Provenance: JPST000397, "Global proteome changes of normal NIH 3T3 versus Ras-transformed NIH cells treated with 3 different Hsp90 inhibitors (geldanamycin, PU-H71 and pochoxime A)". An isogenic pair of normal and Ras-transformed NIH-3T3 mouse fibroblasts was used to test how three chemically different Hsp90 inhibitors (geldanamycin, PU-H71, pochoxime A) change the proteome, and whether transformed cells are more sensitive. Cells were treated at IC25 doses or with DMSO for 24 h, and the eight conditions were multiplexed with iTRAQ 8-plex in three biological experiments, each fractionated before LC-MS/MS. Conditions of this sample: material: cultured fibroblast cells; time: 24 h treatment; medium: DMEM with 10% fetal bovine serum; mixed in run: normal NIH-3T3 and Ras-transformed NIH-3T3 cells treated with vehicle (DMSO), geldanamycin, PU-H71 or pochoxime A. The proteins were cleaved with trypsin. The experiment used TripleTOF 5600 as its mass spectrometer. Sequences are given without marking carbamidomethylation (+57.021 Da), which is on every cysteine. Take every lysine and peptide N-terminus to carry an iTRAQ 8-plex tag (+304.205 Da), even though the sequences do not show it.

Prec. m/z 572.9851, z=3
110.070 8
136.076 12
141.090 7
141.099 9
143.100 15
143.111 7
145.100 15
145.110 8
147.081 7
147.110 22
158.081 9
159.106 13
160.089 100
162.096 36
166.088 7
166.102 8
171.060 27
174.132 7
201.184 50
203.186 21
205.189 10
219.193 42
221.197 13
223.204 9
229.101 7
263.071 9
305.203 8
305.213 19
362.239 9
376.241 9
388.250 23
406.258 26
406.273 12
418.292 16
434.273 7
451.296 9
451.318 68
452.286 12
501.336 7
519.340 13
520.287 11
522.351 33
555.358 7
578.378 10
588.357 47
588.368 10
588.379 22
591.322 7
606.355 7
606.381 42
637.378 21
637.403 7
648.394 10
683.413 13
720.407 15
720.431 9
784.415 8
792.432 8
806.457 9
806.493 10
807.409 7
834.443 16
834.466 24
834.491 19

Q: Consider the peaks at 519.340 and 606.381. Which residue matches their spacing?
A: The spacing comes out at 87.041. That corresponds to serine (S), residue mass 87.032.

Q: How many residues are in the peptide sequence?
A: Number of residues: 10.

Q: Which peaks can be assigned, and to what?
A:
451.318: y1
606.381: b3
522.351: y2
406.258: b1
834.466: b5
637.378: y3
305.213: whole tag
519.340: b2
588.368: b3-H2O
578.378: a3
784.415: y4
501.336: b2-H2O

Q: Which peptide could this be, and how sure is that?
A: TISPMVM[Oxidation]DAK - 99%

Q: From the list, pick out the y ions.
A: y1, y2, y3 and y4.

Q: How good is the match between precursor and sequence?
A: Calc. m/z 572.9877, error -4.5 ppm.

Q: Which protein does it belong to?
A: Vinculin (Vcl, Q64727), residues 793 to 802.

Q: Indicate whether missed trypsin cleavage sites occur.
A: None present.